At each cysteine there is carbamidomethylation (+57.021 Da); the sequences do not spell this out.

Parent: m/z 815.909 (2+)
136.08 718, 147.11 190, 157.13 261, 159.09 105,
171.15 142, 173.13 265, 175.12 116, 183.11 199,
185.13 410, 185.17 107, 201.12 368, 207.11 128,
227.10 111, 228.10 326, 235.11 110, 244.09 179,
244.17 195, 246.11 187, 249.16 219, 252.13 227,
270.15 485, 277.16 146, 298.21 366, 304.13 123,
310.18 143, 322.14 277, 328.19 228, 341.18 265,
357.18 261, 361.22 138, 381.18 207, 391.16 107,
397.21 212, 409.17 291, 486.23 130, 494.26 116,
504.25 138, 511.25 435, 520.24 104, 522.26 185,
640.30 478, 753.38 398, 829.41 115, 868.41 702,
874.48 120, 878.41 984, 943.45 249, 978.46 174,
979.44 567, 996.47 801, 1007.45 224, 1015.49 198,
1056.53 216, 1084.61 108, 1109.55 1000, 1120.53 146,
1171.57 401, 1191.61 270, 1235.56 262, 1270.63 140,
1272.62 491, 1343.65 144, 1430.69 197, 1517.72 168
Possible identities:
1. ISSAYLQDIENSYK	good
Elemental formula: C72H111N17O26
Calculated mass: 1629.7886 Da
Explained intensity: 63%
Source protein: NADH dehydrogenase [ubiquinone] 1 alpha subcomplex subunit 10, mitochondrial (NDUFA10, A0A6J2CVD3)
Residues: 231-244
Species: Zalophus californianus
What each peak is:
136.08 718 = imm(Y), 147.11 190 = y1, 157.13 261 = none, 159.09 105 = none,
171.15 142 = none, 173.13 265 = a2, 175.12 116 = none, 183.11 199 = b2-H2O,
185.13 410 = none, 185.17 107 = none, 201.12 368 = b2, 207.11 128 = internal AY-CO,
227.10 111 = none, 228.10 326 = internal SSA-H2O, 235.11 110 = internal AY, 244.09 179 = internal QD,
244.17 195 = none, 246.11 187 = internal SSA, 249.16 219 = internal YL-CO, 252.13 227 = none,
270.15 485 = b3-H2O, 277.16 146 = internal YL, 298.21 366 = none, 304.13 123 = internal SAY-H2O,
310.18 143 = y2, 322.14 277 = internal SAY, 328.19 228 = none, 341.18 265 = b4-H2O,
357.18 261 = internal LQD, 361.22 138 = none, 381.18 207 = none, 391.16 107 = none,
397.21 212 = y3, 409.17 291 = internal SSAY, 486.23 130 = none, 494.26 116 = none,
504.25 138 = b5-H2O, 511.25 435 = y4, 520.24 104 = internal YLQD, 522.26 185 = b5,
640.30 478 = y5, 753.38 398 = y6, 829.41 115 = none, 868.41 702 = y7,
874.48 120 = none, 878.41 984 = none, 943.45 249 = none, 978.46 174 = y8-H2O,
979.44 567 = y8-NH3, 996.47 801 = y8, 1007.45 224 = none, 1015.49 198 = none,
1056.53 216 = none, 1084.61 108 = none, 1109.55 1000 = y9, 1120.53 146 = none,
1171.57 401 = none, 1191.61 270 = none, 1235.56 262 = none, 1270.63 140 = none,
1272.62 491 = y10, 1343.65 144 = y11, 1430.69 197 = y12, 1517.72 168 = y13
Probably co-isolated: AILVDLEPGTM(+15.99)DSVR (2+), giving y1 175.12, b2 185.13, b3 298.21, y3 361.22, y8 878.41, y9 1007.45, y10 1120.53, y11 1235.56

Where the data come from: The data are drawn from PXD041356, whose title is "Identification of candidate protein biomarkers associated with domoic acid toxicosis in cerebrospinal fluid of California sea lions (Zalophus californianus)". Organism: Zalophus californianus. The sample: material: cerebrospinal fluid; setting: stranded animals in rehabilitation, collected post-mortem. The peptides come from proteins digested with trypsin. MS used: Orbitrap Fusion Lumos.